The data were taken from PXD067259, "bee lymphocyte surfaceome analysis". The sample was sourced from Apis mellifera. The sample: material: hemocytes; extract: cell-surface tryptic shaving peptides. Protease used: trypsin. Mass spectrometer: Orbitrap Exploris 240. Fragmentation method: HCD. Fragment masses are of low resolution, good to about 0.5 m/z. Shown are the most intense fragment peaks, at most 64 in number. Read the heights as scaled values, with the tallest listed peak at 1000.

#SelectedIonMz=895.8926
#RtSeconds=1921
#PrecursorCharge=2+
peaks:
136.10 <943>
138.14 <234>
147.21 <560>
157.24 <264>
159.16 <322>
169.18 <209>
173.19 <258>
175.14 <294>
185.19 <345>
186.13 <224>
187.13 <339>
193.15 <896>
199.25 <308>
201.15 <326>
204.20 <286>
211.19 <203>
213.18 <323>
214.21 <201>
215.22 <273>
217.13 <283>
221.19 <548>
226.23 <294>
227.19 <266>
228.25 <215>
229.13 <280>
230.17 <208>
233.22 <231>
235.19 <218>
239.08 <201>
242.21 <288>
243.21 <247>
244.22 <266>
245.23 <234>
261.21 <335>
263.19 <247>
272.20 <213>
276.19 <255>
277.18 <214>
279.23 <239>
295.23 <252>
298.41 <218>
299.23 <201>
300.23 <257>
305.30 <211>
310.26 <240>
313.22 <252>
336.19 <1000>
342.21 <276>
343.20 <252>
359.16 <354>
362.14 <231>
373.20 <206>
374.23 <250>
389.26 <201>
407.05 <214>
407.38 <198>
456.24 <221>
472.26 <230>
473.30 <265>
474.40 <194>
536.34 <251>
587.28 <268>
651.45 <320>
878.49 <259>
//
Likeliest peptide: GYDALNDEYVDM[+15.9949]IEK - high
Error: -0.6 ppm
Explained intensity: 29%
Protein match: Heat shock protein 60A (409384, A0A7M7R753)
Position in protein: 495-509
Fragment assignments: 147.21 -> y1, 276.19 -> y2, 536.34 -> y4, 651.45 -> y5, 221.19 -> b2, 336.19 -> b3, 407.05 -> b4, 878.49 -> b8, 193.15 -> a2, 389.26 -> y3 or b4-H2O, 136.10 -> imm. Y